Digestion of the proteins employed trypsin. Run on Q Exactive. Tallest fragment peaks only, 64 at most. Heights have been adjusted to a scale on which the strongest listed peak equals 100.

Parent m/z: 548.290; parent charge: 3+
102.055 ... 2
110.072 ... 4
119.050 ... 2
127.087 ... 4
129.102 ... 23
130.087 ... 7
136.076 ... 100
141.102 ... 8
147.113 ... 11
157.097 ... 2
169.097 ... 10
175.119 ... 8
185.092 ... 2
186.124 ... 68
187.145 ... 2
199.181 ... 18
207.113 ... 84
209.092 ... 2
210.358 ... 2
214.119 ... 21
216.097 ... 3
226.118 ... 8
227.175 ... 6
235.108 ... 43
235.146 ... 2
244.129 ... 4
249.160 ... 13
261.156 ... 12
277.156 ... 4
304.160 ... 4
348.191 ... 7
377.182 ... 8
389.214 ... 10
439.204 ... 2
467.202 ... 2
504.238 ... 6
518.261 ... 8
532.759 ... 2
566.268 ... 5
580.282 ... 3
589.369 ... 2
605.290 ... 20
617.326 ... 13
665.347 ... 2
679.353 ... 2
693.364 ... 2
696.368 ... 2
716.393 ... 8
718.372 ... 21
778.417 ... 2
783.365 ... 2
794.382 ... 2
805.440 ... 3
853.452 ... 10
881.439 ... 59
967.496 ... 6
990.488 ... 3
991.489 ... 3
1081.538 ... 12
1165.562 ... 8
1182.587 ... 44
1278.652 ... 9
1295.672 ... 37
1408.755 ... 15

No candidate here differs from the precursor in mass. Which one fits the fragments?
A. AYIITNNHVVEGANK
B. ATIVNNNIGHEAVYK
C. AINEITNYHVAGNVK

Option A. Matched ions (b and y): 14 for A, 2 for B and 1 for C.

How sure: near certain
Ion assignments:
102.055,imm E
110.072,imm H
129.102,y1-H2O
130.087,y1-NH3
136.076,imm Y
147.113,y1
199.181,internal-II-CO
207.113,a2
216.097,internal-TN
227.175,internal-II
235.108,b2
244.129,y2-NH3
249.160,internal-YI-CO
261.156,y2
277.156,internal-YI
348.191,b3
389.214,y4
467.202,internal-TNNH
518.261,y5
532.759,y10-NH3++
617.326,y6
696.368,y13-NH3++
716.393,y7
853.452,y8
967.496,y9
1081.538,y10
1165.562,y11-NH3
1182.587,y11
1278.652,y12-NH3
1295.672,y12
1408.755,y13